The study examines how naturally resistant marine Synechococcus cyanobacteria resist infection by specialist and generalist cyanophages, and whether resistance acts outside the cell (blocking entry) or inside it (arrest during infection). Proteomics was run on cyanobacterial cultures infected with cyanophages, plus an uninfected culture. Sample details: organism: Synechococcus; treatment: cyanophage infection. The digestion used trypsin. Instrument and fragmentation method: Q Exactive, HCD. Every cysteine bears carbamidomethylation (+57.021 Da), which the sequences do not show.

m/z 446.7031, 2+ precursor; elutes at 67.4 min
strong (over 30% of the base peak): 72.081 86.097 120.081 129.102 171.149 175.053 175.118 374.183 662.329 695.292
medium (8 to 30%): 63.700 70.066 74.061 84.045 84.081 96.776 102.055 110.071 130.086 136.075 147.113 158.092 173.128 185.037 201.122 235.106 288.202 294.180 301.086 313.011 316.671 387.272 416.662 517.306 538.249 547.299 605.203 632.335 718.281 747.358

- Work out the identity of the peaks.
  {"72.08": "imm. V", "86.10": "imm. L/I", "158.09": "y1-17", "175.12": "y1", "387.27": "y3", "547.30": "y4", "662.33": "y5", "718.28": "b6"}

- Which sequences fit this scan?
  1. (+42.01)-MGDCLVR - 95%

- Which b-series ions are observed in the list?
  b6.

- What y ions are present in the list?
  y1, y3, y4 and y5.

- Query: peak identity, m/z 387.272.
  Peak at m/z 387.272, assigned y3: the last 3 residues (LVR), charge 1+.

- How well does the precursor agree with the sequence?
  From the calculated m/z, 446.7044, an error of -2.9 ppm follows.